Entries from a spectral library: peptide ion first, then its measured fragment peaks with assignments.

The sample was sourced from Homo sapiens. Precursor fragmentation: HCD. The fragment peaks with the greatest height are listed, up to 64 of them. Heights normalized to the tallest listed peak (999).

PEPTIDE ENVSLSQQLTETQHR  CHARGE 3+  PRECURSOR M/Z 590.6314
Masse 147.1126, Int. 155
Masse 169.1336, Int. 109
Masse 173.1282, Int. 206
Masse 175.1189, Int. 430 <y1>
Masse 181.0608, Int. 128
Masse 187.1085, Int. 155
Masse 197.1288, Int. 156
Masse 198.0875, Int. 138
Masse 199.0717, Int. 189
Masse 200.1394, Int. 381
Masse 201.1233, Int. 206
Masse 216.0977, Int. 235 <a2>
Masse 226.0824, Int. 337 <b2-H2O>
Masse 228.1343, Int. 115
Masse 244.0938, Int. 348 <b2>
Masse 279.0794, Int. 117
Masse 280.1288, Int. 133
Masse 297.1553, Int. 228
Masse 312.1775, Int. 111 <y2>
Masse 325.1508, Int. 116 <b3-H2O>
Masse 344.1570, Int. 128 <internal SQQ>
Masse 373.0642, Int. 117
Masse 379.2062, Int. 152
Masse 383.2150, Int. 110
Masse 394.1698, Int. 153
Masse 422.1023, Int. 157
Masse 435.2011, Int. 294
Masse 440.2348, Int. 142 <y3>
Masse 452.2367, Int. 696
Masse 473.2857, Int. 150
Masse 537.2256, Int. 691
Masse 539.2697, Int. 566
Masse 541.2862, Int. 293 <y4>
Masse 543.7267, Int. 112
Masse 552.7307, Int. 282
Masse 553.2217, Int. 215
Masse 560.4218, Int. 120
Masse 562.2825, Int. 171 <y9-NH3++>
Masse 605.8002, Int. 119 <y10-NH3++>
Masse 614.3074, Int. 410 <y10++>
Masse 621.7694, Int. 120
Masse 631.3233, Int. 662
Masse 670.3278, Int. 393 <y5>
Masse 670.8511, Int. 200 <y11++>
Masse 671.3500, Int. 243 <y11++ iso1>
Masse 686.3705, Int. 119
Masse 701.7817, Int. 130
Masse 703.3905, Int. 145
Masse 714.3658, Int. 470 <y12++>
Masse 719.3524, Int. 137
Masse 742.3551, Int. 133
Masse 764.3936, Int. 121
Masse 767.3915, Int. 299
Masse 771.3740, Int. 999 <y6>
Masse 847.4074, Int. 448
Masse 848.4232, Int. 151
Masse 850.4258, Int. 177
Masse 884.4599, Int. 611 <y7>
Masse 954.4009, Int. 124
Masse 972.3917, Int. 120
Masse 973.3928, Int. 137
Masse 995.4963, Int. 130 <y8-NH3>
Masse 1012.5176, Int. 426 <y8>
Masse 1227.5980, Int. 110 <y10>
Match probability: 0.99

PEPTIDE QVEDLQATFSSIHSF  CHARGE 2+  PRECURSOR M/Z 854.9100
Masse 110.0725, Int. 345 <H immonium>
Masse 182.1306, Int. 172
Masse 183.1142, Int. 506 <internal SI-H2O>
Masse 200.1409, Int. 758 <a2>
Masse 201.1243, Int. 115 <internal SI>
Masse 210.1256, Int. 170 <b2-H2O>
Masse 211.1097, Int. 286 <b2-NH3>
Masse 225.1003, Int. 187 <internal HS>
Masse 228.1364, Int. 272 <b2>
Masse 229.1199, Int. 118 <internal VE>
Masse 242.1512, Int. 108 <internal LQ>
Masse 245.0785, Int. 375 <internal ED>
Masse 253.1197, Int. 51 <y2>
Masse 284.0107, Int. 109
Masse 315.0425, Int. 260
Masse 339.1692, Int. 179 <b3-H2O>
Masse 340.1521, Int. 224 <b3-NH3>
Masse 357.1795, Int. 309 <b3>
Masse 372.1703, Int. 233 <y3-H2O>
Masse 390.1803, Int. 945 <y3>
Masse 427.1855, Int. 91
Masse 454.1995, Int. 274 <b4-H2O>
Masse 455.1811, Int. 999 <b4-NH3>
Masse 472.2078, Int. 173 <b4>
Masse 486.2199, Int. 101 <internal EDLQ>
Masse 503.2656, Int. 100 <y4>
Masse 540.2726, Int. 198
Masse 567.2799, Int. 122 <b5-H2O>
Masse 568.2668, Int. 275 <b5-NH3>
Masse 572.2883, Int. 116 <y5-H2O>
Masse 585.2944, Int. 148 <b5>
Masse 590.2982, Int. 285 <y5>
Masse 659.3216, Int. 50 <y6-H2O>
Masse 677.3301, Int. 276 <y6>
Masse 692.3728, Int. 111
Masse 695.3361, Int. 199 <b6-H2O>
Masse 713.3497, Int. 55 <b6>
Masse 719.8603, Int. 62 <b13-H2O++>
Masse 720.3542, Int. 111 <b13-NH3++>
Masse 744.3762, Int. 138
Masse 749.3644, Int. 49
Masse 763.3763, Int. 160 <b14-H2O++>
Masse 767.3707, Int. 195
Masse 798.4080, Int. 56
Masse 824.3995, Int. 387 <y7>
Masse 831.4067, Int. 105
Masse 836.9117, Int. 117
Masse 845.9146, Int. 462 <precursor-H2O++>
Masse 897.4702, Int. 55
Masse 907.4506, Int. 51
Masse 925.4489, Int. 583 <y8>
Masse 978.4755, Int. 176 <y9-H2O>
Masse 996.4847, Int. 862 <y9>
Masse 1101.5161, Int. 48
Masse 1106.5376, Int. 114 <y10-H2O>
Masse 1107.5227, Int. 414 <y10-NH3>
Masse 1124.5452, Int. 371 <y10>
Masse 1188.5596, Int. 63 <b11-H2O>
Masse 1237.6302, Int. 156 <y11>
Masse 1283.6428, Int. 156
Masse 1301.6516, Int. 62 <b12-H2O>
Masse 1352.6703, Int. 179 <y12>
Masse 1463.6948, Int. 61 <y13-H2O>
Masse 1481.7006, Int. 346 <y13>
Match probability: 0.90

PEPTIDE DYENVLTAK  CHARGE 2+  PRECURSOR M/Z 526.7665
Masse 120.0807, Int. 47
Masse 129.1020, Int. 56 <y1-H2O>
Masse 130.0860, Int. 21 <y1-NH3>
Masse 136.0755, Int. 142 <Y immonium>
Masse 146.0598, Int. 22
Masse 147.1125, Int. 46 <y1>
Masse 186.1233, Int. 17 <internal NV-CO>
Masse 187.1075, Int. 30
Masse 188.0701, Int. 25
Masse 191.0816, Int. 37
Masse 204.1335, Int. 30
Masse 206.0811, Int. 35
Masse 214.1186, Int. 16 <internal NV>
Masse 218.1498, Int. 47 <y2>
Masse 233.0915, Int. 57
Masse 244.0918, Int. 21 <internal EN>
Masse 251.1021, Int. 999 <a2>
Masse 261.0866, Int. 31 <b2-H2O>
Masse 265.1170, Int. 17 <internal YE-CO>
Masse 277.1176, Int. 24
Masse 279.0970, Int. 115 <b2>
Masse 293.1107, Int. 14 <internal YE>
Masse 319.1966, Int. 138 <y3>
Masse 325.1505, Int. 18 <internal ENV-H2O>
Masse 327.2015, Int. 16 <internal NVL>
Masse 343.1620, Int. 32 <internal ENV>
Masse 367.1964, Int. 46
Masse 406.1595, Int. 21
Masse 414.2696, Int. 15 <y4-H2O>
Masse 432.2802, Int. 100 <y4>
Masse 478.2324, Int. 19
Masse 496.2387, Int. 35
Masse 531.3478, Int. 51 <y5>
Masse 539.2829, Int. 17
Masse 607.2755, Int. 16
Masse 621.2496, Int. 17 <b5>
Masse 625.2826, Int. 42
Masse 628.3649, Int. 18 <y6-NH3>
Masse 645.3926, Int. 189 <y6>
Masse 701.3954, Int. 22
Masse 756.4227, Int. 70 <y7-H2O>
Masse 772.3478, Int. 90
Masse 774.4376, Int. 334 <y7>
Masse 947.4803, Int. 21
Match probability: 0.99

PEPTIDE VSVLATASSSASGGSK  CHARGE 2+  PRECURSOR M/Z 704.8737
Masse 129.1031, Int. 58 <y1-H2O>
Masse 147.1141, Int. 36 <y1>
Masse 153.3586, Int. 33
Masse 169.0990, Int. 40 <b2-H2O>
Masse 174.5365, Int. 36
Masse 182.9701, Int. 33
Masse 185.1668, Int. 85 <internal VL-CO>
Masse 187.1094, Int. 272 <b2>
Masse 213.1624, Int. 103 <internal VL>
Masse 222.0450, Int. 41
Masse 268.1679, Int. 781 <b3-H2O>
Masse 285.3402, Int. 45
Masse 286.1780, Int. 381 <b3>
Masse 294.9546, Int. 59
Masse 300.1952, Int. 81 <internal SVL>
Masse 305.9940, Int. 46
Masse 323.1763, Int. 63
Masse 339.2038, Int. 60
Masse 348.1923, Int. 90 <y4>
Masse 353.2230, Int. 197
Masse 371.2331, Int. 194 <internal SVLA>
Masse 371.2718, Int. 62 <a4>
Masse 398.7304, Int. 70
Masse 399.2671, Int. 81 <b4>
Masse 409.2522, Int. 53
Masse 435.2235, Int. 90 <y5>
Masse 452.2902, Int. 76 <b5-H2O>
Masse 454.2674, Int. 65
Masse 506.2647, Int. 79 <y6>
Masse 507.2931, Int. 77
Masse 540.2965, Int. 245
Masse 553.7889, Int. 75
Masse 593.2924, Int. 109 <y7>
Masse 605.2714, Int. 75
Masse 658.2507, Int. 61
Masse 676.3464, Int. 73
Masse 680.3286, Int. 114 <y8>
Masse 696.3482, Int. 79
Masse 696.8267, Int. 70
Masse 733.5624, Int. 59
Masse 767.3646, Int. 641 <y9>
Masse 796.4473, Int. 67
Masse 838.3964, Int. 490 <y10>
Masse 921.4347, Int. 84 <y11-H2O>
Masse 939.4459, Int. 999 <y11>
Masse 992.4728, Int. 256 <y12-H2O>
Masse 1010.4842, Int. 758 <y12>
Masse 1123.5691, Int. 452 <y13>
Match probability: 0.99